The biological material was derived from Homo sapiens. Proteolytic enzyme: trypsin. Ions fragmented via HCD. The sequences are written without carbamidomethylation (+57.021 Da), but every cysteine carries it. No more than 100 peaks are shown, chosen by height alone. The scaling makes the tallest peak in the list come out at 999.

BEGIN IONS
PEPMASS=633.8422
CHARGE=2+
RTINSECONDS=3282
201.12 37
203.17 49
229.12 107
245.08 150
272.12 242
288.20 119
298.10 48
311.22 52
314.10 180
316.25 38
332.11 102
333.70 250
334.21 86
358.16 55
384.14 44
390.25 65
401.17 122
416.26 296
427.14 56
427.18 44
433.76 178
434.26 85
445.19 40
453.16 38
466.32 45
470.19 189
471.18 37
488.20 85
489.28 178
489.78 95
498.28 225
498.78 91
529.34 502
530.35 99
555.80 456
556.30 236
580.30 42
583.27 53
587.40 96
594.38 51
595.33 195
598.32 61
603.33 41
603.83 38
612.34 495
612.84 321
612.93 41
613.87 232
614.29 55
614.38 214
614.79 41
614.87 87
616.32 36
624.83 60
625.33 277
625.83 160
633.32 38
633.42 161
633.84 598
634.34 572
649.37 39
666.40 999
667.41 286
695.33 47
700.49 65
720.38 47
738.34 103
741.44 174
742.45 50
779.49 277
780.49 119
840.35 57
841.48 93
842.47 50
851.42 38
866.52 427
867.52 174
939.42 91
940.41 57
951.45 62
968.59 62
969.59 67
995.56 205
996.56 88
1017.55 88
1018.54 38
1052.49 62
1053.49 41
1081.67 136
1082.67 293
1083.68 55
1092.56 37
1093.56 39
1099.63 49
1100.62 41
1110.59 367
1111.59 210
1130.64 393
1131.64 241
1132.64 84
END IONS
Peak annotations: {"201.12": "SI internal", "245.08": "DE internal", "272.12": "b(2)", "288.20": "y(2)", "314.10": "DES-H2O internal", "332.11": "DES internal", "333.70": "y(5)^2", "334.21": "y(5)^2 isotope", "390.25": "y(6)^2", "401.17": "b(3)", "416.26": "y(3)", "433.76": "y(7)^2", "434.26": "y(7)^2 isotope", "445.19": "DESI internal", "470.19": "b(4)-H2O", "488.20": "b(4)", "489.28": "y(8)-H2O^2", "489.78": "y(8)-H2O^2 isotope", "498.28": "y(8)^2", "498.78": "y(8)^2 isotope", "529.34": "y(4)", "530.35": "y(4) isotope", "555.80": "y(9)^2", "556.30": "y(9)^2 isotope", "583.27": "b(5)-H2O", "624.83": "precursor-H2O^2", "625.33": "precursor-NH3^2", "625.83": "precursor-NH3^2 isotope", "633.84": "precursor^2", "634.34": "precursor^2 isotope", "649.37": "y(5)-NH3", "666.40": "y(5)", "667.41": "y(5) isotope", "738.34": "b(6)", "779.49": "y(6)", "780.49": "y(6) isotope", "851.42": "b(7)", "866.52": "y(7)", "867.52": "y(7) isotope", "995.56": "y(8)", "996.56": "y(8) isotope", "1092.56": "b(9)", "1093.56": "y(9)-NH3", "1110.59": "y(9)", "1111.59": "y(9) isotope"}
Top candidate: [+43.0058]-IDESIHLQLR
Probability: 0.99
Modified residues: carbamylation on the N-terminus
Matched intensity: 64%
Backbone bonds with an ion: 9 of 9
From protein: Eukaryotic translation initiation factor 3 subunit L (EIF3L, Q9Y262)